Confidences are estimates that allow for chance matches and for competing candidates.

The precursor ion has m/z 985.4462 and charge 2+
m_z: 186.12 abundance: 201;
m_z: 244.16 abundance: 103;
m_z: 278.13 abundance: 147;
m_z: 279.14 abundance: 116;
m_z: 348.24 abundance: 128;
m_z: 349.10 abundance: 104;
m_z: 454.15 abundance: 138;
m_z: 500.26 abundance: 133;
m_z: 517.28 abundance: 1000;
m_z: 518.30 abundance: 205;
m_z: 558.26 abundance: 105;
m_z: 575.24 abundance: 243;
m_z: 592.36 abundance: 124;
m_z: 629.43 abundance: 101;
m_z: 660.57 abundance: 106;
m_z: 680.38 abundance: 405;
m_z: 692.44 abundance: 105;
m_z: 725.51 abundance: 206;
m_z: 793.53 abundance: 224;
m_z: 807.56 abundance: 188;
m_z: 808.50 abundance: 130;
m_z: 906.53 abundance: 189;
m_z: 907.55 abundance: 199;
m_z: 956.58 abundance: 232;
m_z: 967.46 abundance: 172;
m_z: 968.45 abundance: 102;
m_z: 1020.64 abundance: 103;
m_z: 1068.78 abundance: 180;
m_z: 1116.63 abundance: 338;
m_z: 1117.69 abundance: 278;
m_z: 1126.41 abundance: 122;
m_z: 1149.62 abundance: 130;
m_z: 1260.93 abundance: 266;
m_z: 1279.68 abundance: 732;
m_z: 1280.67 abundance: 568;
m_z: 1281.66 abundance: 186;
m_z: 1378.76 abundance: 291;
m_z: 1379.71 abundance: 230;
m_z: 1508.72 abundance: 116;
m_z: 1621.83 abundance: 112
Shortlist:
  ANYNEVYC(+57.02)YLYPSTGR: 99%
Modifications: carbamidomethylation on C8 | Precursor mass error: +5.2 ppm | Cleavages seen: 9 of 15 | Protein: Uncharacterized protein (Tb10.61.0190, Q387Q6) | Species: Trypanosoma brucei | Residues the ladder does not order: A1-N2, N4-E5, P12-R16
What each peak is:
m_z: 186.12 abundance: 201 label: b2;
m_z: 244.16 abundance: 103 label: unassigned;
m_z: 278.13 abundance: 147 label: unassigned;
m_z: 279.14 abundance: 116 label: unassigned;
m_z: 348.24 abundance: 128 label: unassigned;
m_z: 349.10 abundance: 104 label: unassigned;
m_z: 454.15 abundance: 138 label: unassigned;
m_z: 500.26 abundance: 133 label: y5-NH3;
m_z: 517.28 abundance: 1000 label: y5;
m_z: 518.30 abundance: 205 label: y5 isotope;
m_z: 558.26 abundance: 105 label: unassigned;
m_z: 575.24 abundance: 243 label: b5-NH3;
m_z: 592.36 abundance: 124 label: b5;
m_z: 629.43 abundance: 101 label: unassigned;
m_z: 660.57 abundance: 106 label: unassigned;
m_z: 680.38 abundance: 405 label: y6;
m_z: 692.44 abundance: 105 label: unassigned;
m_z: 725.51 abundance: 206 label: unassigned;
m_z: 793.53 abundance: 224 label: y7;
m_z: 807.56 abundance: 188 label: unassigned;
m_z: 808.50 abundance: 130 label: unassigned;
m_z: 906.53 abundance: 189 label: unassigned;
m_z: 907.55 abundance: 199 label: unassigned;
m_z: 956.58 abundance: 232 label: y8;
m_z: 967.46 abundance: 172 label: unassigned;
m_z: 968.45 abundance: 102 label: unassigned;
m_z: 1020.64 abundance: 103 label: unassigned;
m_z: 1068.78 abundance: 180 label: unassigned;
m_z: 1116.63 abundance: 338 label: y9;
m_z: 1117.69 abundance: 278 label: y9 isotope;
m_z: 1126.41 abundance: 122 label: unassigned;
m_z: 1149.62 abundance: 130 label: unassigned;
m_z: 1260.93 abundance: 266 label: unassigned;
m_z: 1279.68 abundance: 732 label: y10;
m_z: 1280.67 abundance: 568 label: y10 isotope;
m_z: 1281.66 abundance: 186 label: unassigned;
m_z: 1378.76 abundance: 291 label: y11;
m_z: 1379.71 abundance: 230 label: y11 isotope;
m_z: 1508.72 abundance: 116 label: unassigned;
m_z: 1621.83 abundance: 112 label: y13

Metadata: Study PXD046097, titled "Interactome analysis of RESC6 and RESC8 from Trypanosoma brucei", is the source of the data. Source species: Trypanosoma brucei. The sample: strain: procyclic form 29-13; material: mitochondrial extract; extract: streptavidin pulldown of biotinylated proteins; genotype: RESC6-TurboID, RESC14 RNAi. Protease used: trypsin. Setup: Orbitrap Fusion Lumos, HCD. MS2 resolution: low (0.5 m/z tolerance).